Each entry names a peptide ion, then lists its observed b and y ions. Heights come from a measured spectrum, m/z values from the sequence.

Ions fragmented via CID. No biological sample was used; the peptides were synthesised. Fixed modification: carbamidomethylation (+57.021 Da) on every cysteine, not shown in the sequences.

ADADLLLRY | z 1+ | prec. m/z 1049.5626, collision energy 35
486.219	20	b5
564.350	10	y4
599.304	30	b6
677.434	669	y5
712.388	20	b7
792.461	20	y6
863.499	999	y7
868.489	90	b8

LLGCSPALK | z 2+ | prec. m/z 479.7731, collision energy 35
227.175	210	b2
284.197	20	b3
366.689	20	y7^2
423.231	80	y8^2
428.287	30	y4
444.228	20	b4
515.319	60	y5
675.349	50	y6
732.371	999	y7
812.433	30	b8
845.455	40	y8

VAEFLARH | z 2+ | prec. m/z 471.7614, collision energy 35
156.077	500	y1
171.113	304	b2
248.653	65	y4^2
300.155	239	b3
312.178	195	y2
322.187	65	y5^2
383.215	760	y3
386.709	673	y6^2
394.227	43	b7^2
422.227	847	y7^2
447.224	174	b4
496.299	586	y4
560.308	109	b5
631.345	43	b6
643.367	803	y5
772.410	521	y6
787.446	999	b7
843.447	87	y7

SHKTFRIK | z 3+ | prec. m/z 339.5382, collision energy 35
147.113	210	y1
225.098	999	b2
282.187	105	y4^2
353.193	210	b3
379.209	368	b6^2
396.758	947	y6^2
416.298	158	y3
435.751	578	b7^2
465.288	578	y7^2
563.366	105	y4
664.414	315	y5

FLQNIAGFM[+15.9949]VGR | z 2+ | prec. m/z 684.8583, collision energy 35
232.140	215	y2
261.160	369	b2
331.209	184	y3
341.671	61	y6^2
389.218	77	b3
478.244	446	y4
490.753	61	y9^2
503.261	123	b4
554.782	999	y10^2
611.324	77	y11^2
616.345	215	b5
625.313	338	y5
744.404	61	b7
753.371	661	y7
866.455	31	y8
891.472	169	b8
1038.508	108	b9
1108.557	400	y10
1137.576	261	b10
1194.598	123	b11

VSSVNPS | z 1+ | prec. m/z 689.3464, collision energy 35
203.103	60	y2
274.140	40	b3
317.146	230	y3
373.208	60	b4
416.214	30	y4
487.251	999	b5
503.246	140	y5
584.304	70	b6
590.278	60	y6

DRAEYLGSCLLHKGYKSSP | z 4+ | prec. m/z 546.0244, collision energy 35
318.143	12	b5^2
374.685	47	b6^2
403.196	24	b7^2
446.712	12	b8^2
452.238	47	y8^2
459.571	35	y12^3
472.215	165	b4
508.780	47	y9^2
515.261	12	b13^3
516.273	118	y14^3
565.322	35	y10^2
570.628	24	y15^3
631.321	35	b16^3
635.278	588	b5
637.321	59	y17^3
638.314	35	y6
639.811	24	b11^2
645.337	59	y11^2
660.332	106	b17^3
688.853	388	y12^2
708.340	118	b12^2
717.364	999	y13^2
748.362	118	b6
766.409	24	y7
773.906	118	y14^2
805.384	35	b7

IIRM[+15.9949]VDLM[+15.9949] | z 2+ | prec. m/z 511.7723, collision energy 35
166.053	270	y1
227.175	100	b2
279.137	300	y2
315.194	10	b5^2
372.707	30	b6^2
383.277	120	b3
394.164	260	y3
398.688	40	y6^2
429.249	80	b7^2
455.230	100	y7^2
493.233	210	y4
530.312	60	b4
629.380	529	b5
640.268	90	y5
744.407	609	b6
796.369	669	y6
857.491	999	b7
909.453	40	y7